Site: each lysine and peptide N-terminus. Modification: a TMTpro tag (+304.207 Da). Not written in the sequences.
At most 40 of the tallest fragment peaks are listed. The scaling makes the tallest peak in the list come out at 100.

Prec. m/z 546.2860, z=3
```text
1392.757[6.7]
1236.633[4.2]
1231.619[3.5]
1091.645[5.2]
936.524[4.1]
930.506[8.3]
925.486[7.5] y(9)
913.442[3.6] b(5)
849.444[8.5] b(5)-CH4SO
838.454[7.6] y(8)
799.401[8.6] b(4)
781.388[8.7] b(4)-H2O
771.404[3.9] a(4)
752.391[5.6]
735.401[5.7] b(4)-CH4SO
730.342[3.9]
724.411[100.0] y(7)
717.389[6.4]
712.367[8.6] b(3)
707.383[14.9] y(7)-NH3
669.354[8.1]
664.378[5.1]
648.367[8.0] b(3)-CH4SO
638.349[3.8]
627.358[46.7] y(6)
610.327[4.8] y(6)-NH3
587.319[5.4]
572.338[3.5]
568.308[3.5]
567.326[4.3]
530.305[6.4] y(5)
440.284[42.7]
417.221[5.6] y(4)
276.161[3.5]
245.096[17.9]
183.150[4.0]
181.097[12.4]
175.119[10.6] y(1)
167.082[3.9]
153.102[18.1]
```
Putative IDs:
* PM[Oxidation]YSNPPLNGAR [0.80]
* P[Oxidation]MYSNPPLNGAR [0.20]
The site of the modification is ambiguous.
From protein: Aspartate aminotransferase, mitochondrial (GOT2, P00505); Protein's organism: Homo sapiens; Precursor neutral mass: 1635.836 Da

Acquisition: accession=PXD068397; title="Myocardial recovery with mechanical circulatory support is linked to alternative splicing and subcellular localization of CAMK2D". The sample was taken from Homo sapiens. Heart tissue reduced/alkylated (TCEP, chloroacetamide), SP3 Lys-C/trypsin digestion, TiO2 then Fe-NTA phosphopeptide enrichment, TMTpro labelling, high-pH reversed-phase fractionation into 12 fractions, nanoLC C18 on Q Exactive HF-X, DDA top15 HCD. Cleavage enzyme: trypsin. Data were collected on Q Exactive HF-X. Fragment m/z values are singly charged equivalents where a charge could be assigned, and as recorded otherwise.